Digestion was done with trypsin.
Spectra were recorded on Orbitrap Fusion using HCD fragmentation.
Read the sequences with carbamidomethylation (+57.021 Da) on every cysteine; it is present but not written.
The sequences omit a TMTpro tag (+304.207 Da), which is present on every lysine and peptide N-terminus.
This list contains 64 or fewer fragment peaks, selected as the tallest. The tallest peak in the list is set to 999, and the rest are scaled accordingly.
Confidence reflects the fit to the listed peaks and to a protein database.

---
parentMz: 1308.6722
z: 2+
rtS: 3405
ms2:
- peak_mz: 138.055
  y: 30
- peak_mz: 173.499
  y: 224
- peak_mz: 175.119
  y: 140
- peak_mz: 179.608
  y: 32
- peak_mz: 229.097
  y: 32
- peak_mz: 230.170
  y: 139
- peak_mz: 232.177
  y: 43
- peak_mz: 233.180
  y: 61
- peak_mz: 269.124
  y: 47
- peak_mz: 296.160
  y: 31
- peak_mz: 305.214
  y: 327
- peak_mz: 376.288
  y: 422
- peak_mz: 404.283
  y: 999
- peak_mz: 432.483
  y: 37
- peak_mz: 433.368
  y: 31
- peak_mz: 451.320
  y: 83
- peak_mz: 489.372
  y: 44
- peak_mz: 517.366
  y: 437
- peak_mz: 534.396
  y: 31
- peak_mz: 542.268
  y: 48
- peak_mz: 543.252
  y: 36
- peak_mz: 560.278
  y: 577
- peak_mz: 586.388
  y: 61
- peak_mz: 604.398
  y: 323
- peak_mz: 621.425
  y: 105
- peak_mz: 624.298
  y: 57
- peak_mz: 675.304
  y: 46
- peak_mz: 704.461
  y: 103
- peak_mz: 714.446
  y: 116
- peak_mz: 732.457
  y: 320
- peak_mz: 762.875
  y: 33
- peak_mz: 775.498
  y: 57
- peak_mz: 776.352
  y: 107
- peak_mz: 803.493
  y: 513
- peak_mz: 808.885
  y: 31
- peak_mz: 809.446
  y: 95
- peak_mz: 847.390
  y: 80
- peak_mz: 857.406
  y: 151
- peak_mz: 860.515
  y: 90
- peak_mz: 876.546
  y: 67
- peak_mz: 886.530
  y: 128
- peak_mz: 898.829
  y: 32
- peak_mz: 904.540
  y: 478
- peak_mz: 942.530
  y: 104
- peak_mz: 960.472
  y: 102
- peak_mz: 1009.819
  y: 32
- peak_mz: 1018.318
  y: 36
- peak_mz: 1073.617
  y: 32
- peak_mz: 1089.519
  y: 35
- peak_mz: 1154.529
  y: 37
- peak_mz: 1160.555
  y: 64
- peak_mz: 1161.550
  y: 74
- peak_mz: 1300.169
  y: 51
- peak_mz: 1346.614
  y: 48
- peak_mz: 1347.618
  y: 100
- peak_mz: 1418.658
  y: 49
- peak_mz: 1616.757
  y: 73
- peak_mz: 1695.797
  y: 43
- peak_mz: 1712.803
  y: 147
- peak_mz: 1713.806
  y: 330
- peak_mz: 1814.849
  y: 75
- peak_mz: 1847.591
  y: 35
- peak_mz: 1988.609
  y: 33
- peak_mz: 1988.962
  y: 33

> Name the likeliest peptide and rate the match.
- VLSQATPPTAGEAELATDQQER 99%

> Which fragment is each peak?
175.119 y1, 560.278 y4, 675.304 y5, 776.352 y6, 847.390 y7, 960.472 y8, 1089.519 y9, 1160.555 y10, 1346.614 y12, 1712.803 y16, 404.283 b1, 517.366 b2, 604.398 b3, 732.457 b4, 803.493 b5, 904.540 b6, 542.268 y4-18, 543.252 y4-17, 586.388 b3-18, 714.446 b4-18, 886.530 b6-18, 376.288 a1, 489.372 a2, 704.461 a4, 775.498 a5, 876.546 a6, 1300.169 precursor-17^2, 296.160 internal-TPP, 305.214 whole tag, 1161.550 y10 M+1